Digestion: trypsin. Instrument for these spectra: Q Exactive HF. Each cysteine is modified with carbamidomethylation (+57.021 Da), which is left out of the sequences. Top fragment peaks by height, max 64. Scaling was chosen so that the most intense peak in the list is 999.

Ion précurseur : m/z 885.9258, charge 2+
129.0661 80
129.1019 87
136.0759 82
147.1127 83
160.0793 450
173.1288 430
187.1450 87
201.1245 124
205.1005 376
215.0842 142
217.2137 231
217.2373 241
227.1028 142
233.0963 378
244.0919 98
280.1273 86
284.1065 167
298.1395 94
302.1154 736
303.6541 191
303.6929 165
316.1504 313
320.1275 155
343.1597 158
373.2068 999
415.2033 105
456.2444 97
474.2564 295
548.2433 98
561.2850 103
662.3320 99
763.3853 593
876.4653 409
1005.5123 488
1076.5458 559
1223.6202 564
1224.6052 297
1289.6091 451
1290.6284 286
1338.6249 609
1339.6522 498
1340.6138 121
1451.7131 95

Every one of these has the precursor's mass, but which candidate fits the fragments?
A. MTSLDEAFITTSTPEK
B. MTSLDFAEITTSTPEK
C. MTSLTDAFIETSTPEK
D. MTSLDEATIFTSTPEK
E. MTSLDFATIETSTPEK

B: MTSLDFAEITTSTPEK. b and y ions matched: 13 for A, 15 for B, 9 for C, 11 for D and 13 for E.

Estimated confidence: 0.99
Identified fragments:
  147.11 y1
  373.21 y3
  474.26 y4
  561.29 y5
  662.33 y6
  763.39 y7
  876.47 y8
  1005.51 y9
  1076.55 y10
  1223.62 y11
  1338.62 y12
  1451.71 y13
  233.10 b2
  320.13 b3
  548.24 b5
  129.10 y1-H2O
  456.24 y4-H2O
  215.08 b2-H2O
  302.12 b3-H2O
  415.20 b4-H2O
  205.10 a2
  173.13 internal SL-CO
  201.12 internal SL
  227.10 internal PE
  298.14 internal SLD-H2O
  316.15 internal SLD